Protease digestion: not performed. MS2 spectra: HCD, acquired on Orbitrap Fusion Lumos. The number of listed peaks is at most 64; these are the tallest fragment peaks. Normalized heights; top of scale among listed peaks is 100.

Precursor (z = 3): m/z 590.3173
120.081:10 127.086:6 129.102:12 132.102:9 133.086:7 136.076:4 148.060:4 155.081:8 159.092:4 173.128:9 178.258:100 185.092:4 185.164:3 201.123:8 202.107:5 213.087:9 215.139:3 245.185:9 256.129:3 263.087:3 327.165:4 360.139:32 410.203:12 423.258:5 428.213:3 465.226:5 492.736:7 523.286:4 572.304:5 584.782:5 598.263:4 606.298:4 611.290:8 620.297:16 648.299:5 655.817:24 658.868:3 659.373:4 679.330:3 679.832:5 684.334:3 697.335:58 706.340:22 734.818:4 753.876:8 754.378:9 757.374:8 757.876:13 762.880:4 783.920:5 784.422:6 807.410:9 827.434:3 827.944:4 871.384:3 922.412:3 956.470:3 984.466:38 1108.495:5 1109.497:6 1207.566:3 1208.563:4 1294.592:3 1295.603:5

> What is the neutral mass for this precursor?
The value is 1767.930 Da, the product of (m/z − 1.00728) and 3.

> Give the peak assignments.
[(132.102, "y1 +I"), (245.185, "y2 +I"), (871.384, "b8"), (984.466, "b9 +I"), (492.736, "b9++"), (584.782, "b11++ +PS"), (620.297, "b12++ +A"), (655.817, "b13++ +A"), (706.340, "b14++ +T"), (762.880, "b15++ +L"), (611.290, "b12-H2O++"), (697.335, "b14-H2O++"), (753.876, "b15-H2O++"), (956.470, "a9"), (256.129, "int(PSA)"), (327.165, "int(PSAA)"), (428.213, "int(PSAAT)"), (754.378, "b15-H2O++ M+1")]

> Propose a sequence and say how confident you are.
ASSHRNSMIPSAATLII
Reliability: very strong
Runners-up: -

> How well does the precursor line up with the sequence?
The computed m/z is 590.3173; the error is therefore 0.0 ppm.

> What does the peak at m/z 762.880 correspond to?
Identity of m/z 762.880: b15++ - the first 15 residues (ASSHRNSMIPSAATL), charge 2+.

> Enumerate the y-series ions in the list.
y1 and y2.